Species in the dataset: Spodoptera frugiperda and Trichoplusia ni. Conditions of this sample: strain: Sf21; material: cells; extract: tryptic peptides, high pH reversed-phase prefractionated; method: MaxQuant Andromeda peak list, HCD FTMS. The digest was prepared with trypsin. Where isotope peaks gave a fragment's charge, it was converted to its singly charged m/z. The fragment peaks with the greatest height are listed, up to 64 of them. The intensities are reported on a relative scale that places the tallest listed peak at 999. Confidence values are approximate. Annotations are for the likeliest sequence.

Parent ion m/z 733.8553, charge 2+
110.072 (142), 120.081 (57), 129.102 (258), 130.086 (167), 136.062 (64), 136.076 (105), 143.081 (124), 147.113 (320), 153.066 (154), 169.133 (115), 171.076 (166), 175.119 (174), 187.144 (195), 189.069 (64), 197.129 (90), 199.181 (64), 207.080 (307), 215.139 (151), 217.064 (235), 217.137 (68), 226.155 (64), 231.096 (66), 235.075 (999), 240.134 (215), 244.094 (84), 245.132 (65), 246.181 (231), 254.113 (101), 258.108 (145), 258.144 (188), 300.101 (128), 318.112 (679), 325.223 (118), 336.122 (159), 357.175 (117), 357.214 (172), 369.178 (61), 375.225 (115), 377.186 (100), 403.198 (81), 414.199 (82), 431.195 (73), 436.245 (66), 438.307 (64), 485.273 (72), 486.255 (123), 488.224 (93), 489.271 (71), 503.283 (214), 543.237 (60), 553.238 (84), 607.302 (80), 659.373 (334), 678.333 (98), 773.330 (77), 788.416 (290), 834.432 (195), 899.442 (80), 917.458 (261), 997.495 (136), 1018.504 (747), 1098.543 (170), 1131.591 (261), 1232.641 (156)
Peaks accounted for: [(147.113, "y1 +K"), (246.181, "y2 +V"), (375.225, "y3 +E"), (503.283, "y4 +Q"), (659.373, "y6 +GV"), (788.416, "y7 +E"), (917.458, "y8 +E"), (1018.504, "y9 +T"), (1131.591, "y10 +I"), (1232.641, "y11 +T"), (235.075, "b2 +M[+15.9949]S"), (336.122, "b3 +T"), (129.102, "y1-H2O"), (130.086, "y1-NH3"), (357.214, "y3-H2O"), (485.273, "y4-H2O"), (486.255, "y4-NH3"), (899.442, "y8-H2O"), (171.076, "b2-CH4SO"), (217.064, "b2-H2O"), (318.112, "b3-H2O"), (431.195, "b4-H2O"), (207.080, "a2"), (187.144, "int. TI-CO"), (197.129, "int. TI-H2O"), (215.139, "int. TI"), (231.096, "int. TE"), (258.108, "int. QE"), (357.175, "int. VQE"), (414.199, "int. EGVQ")]
Assignment: M[+15.9949]STITEEGVQEVK
P(correct): 99%
Lower-ranked matches: nothing close
Modified residues: oxidation on M1 | Calculated monoisotopic mass: 1465.6970 Da | Intensity explained: 67% | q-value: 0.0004 | Measured neutral mass: 1465.696 Da